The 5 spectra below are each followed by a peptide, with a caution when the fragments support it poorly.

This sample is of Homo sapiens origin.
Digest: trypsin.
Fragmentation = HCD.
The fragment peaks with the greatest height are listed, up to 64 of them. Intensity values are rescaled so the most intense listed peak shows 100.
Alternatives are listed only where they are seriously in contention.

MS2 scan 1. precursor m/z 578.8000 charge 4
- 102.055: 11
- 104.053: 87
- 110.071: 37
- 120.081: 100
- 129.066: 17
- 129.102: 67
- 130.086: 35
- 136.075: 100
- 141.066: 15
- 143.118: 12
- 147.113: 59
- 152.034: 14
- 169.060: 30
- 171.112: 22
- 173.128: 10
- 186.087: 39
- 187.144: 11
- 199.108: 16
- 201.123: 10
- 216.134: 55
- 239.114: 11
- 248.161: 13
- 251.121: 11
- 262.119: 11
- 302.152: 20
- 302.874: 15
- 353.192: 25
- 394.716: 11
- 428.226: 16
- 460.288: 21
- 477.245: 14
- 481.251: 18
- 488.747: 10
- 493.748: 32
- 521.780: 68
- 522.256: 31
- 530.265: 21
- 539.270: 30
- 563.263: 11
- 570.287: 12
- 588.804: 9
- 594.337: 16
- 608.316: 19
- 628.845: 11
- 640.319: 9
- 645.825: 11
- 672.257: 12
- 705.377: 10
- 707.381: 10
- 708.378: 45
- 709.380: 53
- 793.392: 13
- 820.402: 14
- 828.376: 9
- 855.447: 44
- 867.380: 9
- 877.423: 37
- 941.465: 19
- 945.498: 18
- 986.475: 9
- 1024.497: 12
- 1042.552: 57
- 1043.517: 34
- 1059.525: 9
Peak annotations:
* 102.055 = immonium E
* 129.102 = y1-H2O
* 130.086 = y1-NH3
* 136.075 = immonium Y
* 147.113 = y1
* 169.060 = b2-NH3
* 186.087 = b2
* 248.161 = y2
* 521.780 = y9²⁺
* 608.316 = int. PREPQ
* 628.845 = y11²⁺
* 707.381 = int. PREPQV
* 709.380 = y18³⁺
* 793.392 = b7
* 945.498 = y8
* 1042.552 = y9
First choice: GQPREPQVYTLPPSRDELTK with an M+1 precursor
Estimated confidence: 0.75
Not ruled out: GQPREPQ[Deamidated]VYTLPPSRDELTK, 0.15

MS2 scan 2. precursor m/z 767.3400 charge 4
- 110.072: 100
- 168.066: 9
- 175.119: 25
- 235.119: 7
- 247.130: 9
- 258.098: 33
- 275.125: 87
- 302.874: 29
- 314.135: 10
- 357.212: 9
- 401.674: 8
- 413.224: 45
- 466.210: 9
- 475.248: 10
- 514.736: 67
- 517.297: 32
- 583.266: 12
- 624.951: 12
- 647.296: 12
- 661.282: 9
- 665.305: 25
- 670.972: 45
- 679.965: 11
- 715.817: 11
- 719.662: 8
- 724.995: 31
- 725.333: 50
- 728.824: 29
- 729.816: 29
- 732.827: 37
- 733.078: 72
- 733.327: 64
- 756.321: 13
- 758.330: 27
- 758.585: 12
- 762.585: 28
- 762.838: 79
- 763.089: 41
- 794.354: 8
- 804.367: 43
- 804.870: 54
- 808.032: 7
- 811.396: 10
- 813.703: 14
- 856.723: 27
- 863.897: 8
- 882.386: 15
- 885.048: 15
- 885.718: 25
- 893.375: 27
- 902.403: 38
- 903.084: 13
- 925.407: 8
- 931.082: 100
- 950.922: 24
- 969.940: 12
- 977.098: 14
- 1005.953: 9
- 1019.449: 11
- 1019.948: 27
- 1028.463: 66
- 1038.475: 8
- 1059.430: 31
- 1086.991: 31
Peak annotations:
* 110.072 = immonium H
* 175.119 = y1
* 235.119 = int. HP
* 247.130 = a2
* 275.125 = b2
* 413.224 = y3
* 466.210 = y7²⁺
* 514.736 = y8²⁺
* 583.266 = y9²⁺
* 647.296 = y5-H2O
* 661.282 = b11²⁺
* 665.305 = y5
* 679.965 = b17³⁺
* 724.995 = y18³⁺
* 725.333 = y18³⁺ iso1
* 729.816 = b12²⁺
* 732.827 = y24⁴⁺
* 733.078 = y24⁴⁺ iso1
* 733.327 = y24⁴⁺ iso2
* 756.321 = b6
* 762.585 = precursor-H2O⁴⁺
* 762.838 = precursor-NH3⁴⁺
* 763.089 = precursor-NH3⁴⁺ iso1
* 794.354 = y6
* 804.367 = y13²⁺
* 804.870 = y13²⁺ iso1
* 863.897 = y14-H2O²⁺
* 882.386 = b15²⁺
* 885.048 = b22³⁺
* 893.375 = b7
* 931.082 = y23³⁺
* 950.922 = b16²⁺
* 969.940 = y16²⁺
* 1019.449 = b17²⁺
* 1019.948 = b17²⁺ iso1
* 1028.463 = y8
* 1038.475 = y17²⁺
* 1086.991 = y18²⁺
First choice: HHSHEQHPHGHHPHAHHPHEHDTHR with an M+1 precursor
Estimated confidence: 0.90
Matched intensity: 73%

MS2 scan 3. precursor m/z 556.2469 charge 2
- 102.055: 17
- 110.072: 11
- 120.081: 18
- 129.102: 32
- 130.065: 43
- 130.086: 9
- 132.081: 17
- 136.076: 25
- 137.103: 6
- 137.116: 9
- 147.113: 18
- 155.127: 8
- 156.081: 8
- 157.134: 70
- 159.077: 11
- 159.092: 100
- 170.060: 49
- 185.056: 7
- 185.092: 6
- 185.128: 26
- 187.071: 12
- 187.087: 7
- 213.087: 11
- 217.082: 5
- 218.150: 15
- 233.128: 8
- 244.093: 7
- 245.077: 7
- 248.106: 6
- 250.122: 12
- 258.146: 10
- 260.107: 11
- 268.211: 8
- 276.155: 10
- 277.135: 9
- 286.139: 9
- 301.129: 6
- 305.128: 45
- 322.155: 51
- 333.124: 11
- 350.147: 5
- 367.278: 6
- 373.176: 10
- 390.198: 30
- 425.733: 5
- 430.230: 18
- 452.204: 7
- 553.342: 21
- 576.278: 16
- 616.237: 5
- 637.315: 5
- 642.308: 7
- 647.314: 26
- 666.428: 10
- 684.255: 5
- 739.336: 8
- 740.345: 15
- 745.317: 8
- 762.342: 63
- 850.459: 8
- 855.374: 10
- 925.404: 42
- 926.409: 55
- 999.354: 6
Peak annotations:
* 102.055 = immonium E
* 129.102 = y1-H2O
* 130.086 = y1-NH3
* 136.076 = immonium Y
* 147.113 = y1
* 159.092 = immonium W
* 258.146 = y2-H2O
* 276.155 = y2
* 322.155 = a2
* 350.147 = b2
* 390.198 = y3
* 576.278 = y4
* 647.314 = y5
* 745.317 = y6-NH3
* 762.342 = y6
* 925.404 = y7
First choice: WYN[Deamidated]AWNEK
Estimated confidence: 0.99
Precursor error: +2.0 ppm
Matched intensity: 41%

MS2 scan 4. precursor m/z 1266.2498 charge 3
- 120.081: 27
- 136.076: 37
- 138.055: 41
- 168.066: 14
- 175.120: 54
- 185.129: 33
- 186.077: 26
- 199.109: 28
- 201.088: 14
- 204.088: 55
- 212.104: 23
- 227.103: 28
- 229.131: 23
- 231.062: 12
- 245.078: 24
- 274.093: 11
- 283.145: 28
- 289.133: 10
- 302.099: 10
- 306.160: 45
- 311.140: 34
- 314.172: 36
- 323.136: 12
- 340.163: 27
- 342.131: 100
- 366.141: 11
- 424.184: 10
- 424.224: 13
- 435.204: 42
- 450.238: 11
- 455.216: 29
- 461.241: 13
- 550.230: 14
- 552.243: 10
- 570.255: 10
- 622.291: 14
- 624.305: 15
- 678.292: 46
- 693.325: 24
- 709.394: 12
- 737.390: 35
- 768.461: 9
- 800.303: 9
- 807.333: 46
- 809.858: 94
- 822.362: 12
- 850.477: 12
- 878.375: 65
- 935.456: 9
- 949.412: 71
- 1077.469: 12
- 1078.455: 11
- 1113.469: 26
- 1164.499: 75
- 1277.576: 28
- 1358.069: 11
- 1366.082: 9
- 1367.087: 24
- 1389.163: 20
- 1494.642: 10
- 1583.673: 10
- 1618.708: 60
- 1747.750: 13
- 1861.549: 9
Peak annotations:
* 120.081 = immonium F
* 136.076 = immonium Y
* 175.120 = y1
* 185.129 = int. LA
* 199.109 = int. EP-CO
* 201.088 = int. AE
* 212.104 = int. PN
* 227.103 = int. EP
* 245.078 = int. ED
* 283.145 = a2
* 289.133 = y2-NH3
* 306.160 = y2
* 311.140 = b2
* 314.172 = int. LAE
* 340.163 = int. PNQ
* 342.131 = int. PED
* 424.224 = b3
* 435.204 = y3
* 455.216 = int. PEDL
* 461.241 = int. FLAE
* 550.230 = y4
* 570.255 = int. PNQTE
* 624.305 = b5
* 678.292 = y5
* 709.394 = a6
* 737.390 = b6
* 807.333 = y6
* 809.858 = y14²⁺
* 850.477 = b7
* 878.375 = y7
* 949.412 = y8
* 1077.469 = y9
* 1164.499 = y10
* 1277.576 = y11
* 1618.708 = y14
* 1747.750 = y15
First choice: YFLAELLSEPNQTENDALEPEDLSQAAEQDEMR with an M+1 precursor
Estimated confidence: 0.45
Not ruled out: YFLAELLSEPN[Deamidated]QTENDALEPEDLSQAAEQDEMR, 0.15; YFLAELLSEPNQTEN[Deamidated]DALEPEDLSQAAEQDEMR, 0.15; YFLAELLSEPNQ[Deamidated]TENDALEPEDLSQAAEQDEMR, 0.10

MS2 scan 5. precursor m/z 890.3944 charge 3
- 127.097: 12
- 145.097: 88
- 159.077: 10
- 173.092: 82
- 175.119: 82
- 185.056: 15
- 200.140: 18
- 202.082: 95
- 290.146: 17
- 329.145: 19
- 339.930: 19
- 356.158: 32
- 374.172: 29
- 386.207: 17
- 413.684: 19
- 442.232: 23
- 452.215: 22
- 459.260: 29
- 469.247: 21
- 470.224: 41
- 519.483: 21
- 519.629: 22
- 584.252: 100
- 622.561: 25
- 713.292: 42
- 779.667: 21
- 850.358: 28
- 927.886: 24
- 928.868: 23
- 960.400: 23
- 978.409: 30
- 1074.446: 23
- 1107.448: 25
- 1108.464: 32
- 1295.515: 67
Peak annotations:
* 145.097 = a2
* 159.077 = int. AS
* 173.092 = b2
* 175.119 = y1
* 202.082 = int. SN
* 290.146 = y2
* 356.158 = b4-H2O
* 386.207 = int. ASNI
* 470.224 = b5-NH3
* 584.252 = y4
* 713.292 = y5
* 850.358 = y6
* 960.400 = y7-H2O
* 978.409 = y7
* 1107.448 = y8
* 1295.515 = y10
First choice: TASNIIDVSAADSQGMEQHEYMDR with an M+1 precursor
Estimated confidence: 0.90
Matched intensity: 65%